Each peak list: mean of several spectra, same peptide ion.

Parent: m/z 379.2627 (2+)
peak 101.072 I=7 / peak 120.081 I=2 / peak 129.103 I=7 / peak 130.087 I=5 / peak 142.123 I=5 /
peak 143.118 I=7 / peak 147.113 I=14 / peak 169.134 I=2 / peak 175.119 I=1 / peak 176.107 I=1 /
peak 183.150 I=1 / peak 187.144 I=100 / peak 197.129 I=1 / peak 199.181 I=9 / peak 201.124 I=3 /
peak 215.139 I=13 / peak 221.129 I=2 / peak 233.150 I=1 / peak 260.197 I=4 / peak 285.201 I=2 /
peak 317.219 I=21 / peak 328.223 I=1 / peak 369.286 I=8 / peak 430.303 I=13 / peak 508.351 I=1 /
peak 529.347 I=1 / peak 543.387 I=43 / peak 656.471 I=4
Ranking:
  TILIGIK (99%)
PTMs: none; Chemical formula: C36H68N8O9; Explained intensity: 81%; Bonds covered: 6 of 6; Residues the ladder does not order: none
Peak assignments: 147.11 y1, 260.20 y2, 317.22 y3, 430.30 y4, 543.39 y5, 656.47 y6, 215.14 b2, 328.22 b3, 129.10 y1-H2O, 130.09 y1-NH3, 197.13 b2-H2O, 187.14 a2

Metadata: Taxon: Escherichia coli. Fragmentation mode: HCD.